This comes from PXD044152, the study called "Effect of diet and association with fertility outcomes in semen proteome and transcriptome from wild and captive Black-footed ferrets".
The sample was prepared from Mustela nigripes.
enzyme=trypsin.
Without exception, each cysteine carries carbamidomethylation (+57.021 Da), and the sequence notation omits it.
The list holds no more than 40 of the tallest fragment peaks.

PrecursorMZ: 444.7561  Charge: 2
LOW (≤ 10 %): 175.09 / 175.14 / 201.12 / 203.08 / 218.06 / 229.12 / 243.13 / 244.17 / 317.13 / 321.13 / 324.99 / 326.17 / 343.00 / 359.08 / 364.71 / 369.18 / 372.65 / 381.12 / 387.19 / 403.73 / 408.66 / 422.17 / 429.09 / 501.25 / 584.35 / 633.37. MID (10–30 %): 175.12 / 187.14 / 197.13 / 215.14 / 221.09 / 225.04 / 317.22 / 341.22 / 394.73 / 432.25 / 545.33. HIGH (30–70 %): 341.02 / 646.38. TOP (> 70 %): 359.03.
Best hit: EITLDGLK (0.98)
PTMs: none; Elemental formula: C39H69N9O14; Calculated mass: 887.4964 Da
Matched peaks:
m/z 646.38: y6
m/z 215.14: a2
m/z 432.25: y4
m/z 545.33: y5
m/z 317.22: y3
m/z 326.17: b3-H2O
m/z 243.13: b2
m/z 387.19: int(TLDG)